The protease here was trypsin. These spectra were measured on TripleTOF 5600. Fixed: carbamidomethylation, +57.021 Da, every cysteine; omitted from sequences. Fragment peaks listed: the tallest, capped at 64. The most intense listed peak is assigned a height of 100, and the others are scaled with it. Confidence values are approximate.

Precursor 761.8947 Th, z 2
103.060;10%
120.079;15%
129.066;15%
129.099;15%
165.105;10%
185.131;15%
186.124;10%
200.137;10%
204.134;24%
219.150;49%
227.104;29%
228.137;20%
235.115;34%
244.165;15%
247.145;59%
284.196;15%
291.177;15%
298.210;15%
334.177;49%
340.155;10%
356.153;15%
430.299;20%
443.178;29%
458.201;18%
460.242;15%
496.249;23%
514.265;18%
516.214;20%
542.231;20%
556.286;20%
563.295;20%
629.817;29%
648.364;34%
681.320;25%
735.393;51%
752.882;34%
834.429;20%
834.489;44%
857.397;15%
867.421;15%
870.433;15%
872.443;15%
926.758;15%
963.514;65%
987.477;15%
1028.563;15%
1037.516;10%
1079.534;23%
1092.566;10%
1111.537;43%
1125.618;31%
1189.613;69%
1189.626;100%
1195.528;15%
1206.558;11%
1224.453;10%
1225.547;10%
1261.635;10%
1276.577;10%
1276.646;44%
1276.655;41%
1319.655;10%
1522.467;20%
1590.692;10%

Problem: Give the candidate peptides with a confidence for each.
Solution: VFSPEEVSAM(+15.99)ILGK (confidence 0.99)

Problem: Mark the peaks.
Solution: y11 (1189.61) | y9 (963.51) | b2 (247.15) | y7 (735.39) | a2 (219.15) | b3 (334.18) | y8 (834.49) | y12 (1276.65) | y6 (648.36) | p-H2O++ (752.88) | y11-CH4SO (1125.62) | int. PE (227.10) | int. SPEE (443.18) | y12-H2O++ (629.82) | y2 (204.13) | y4 (430.30) | imm(F) (120.08) | int. ILG (284.20) | b8-H2O (857.40) | y10-CH4SO (1028.56) | b11 (1206.56) | y10 (1092.57) | y2-H2O (186.12) | b12 (1319.66)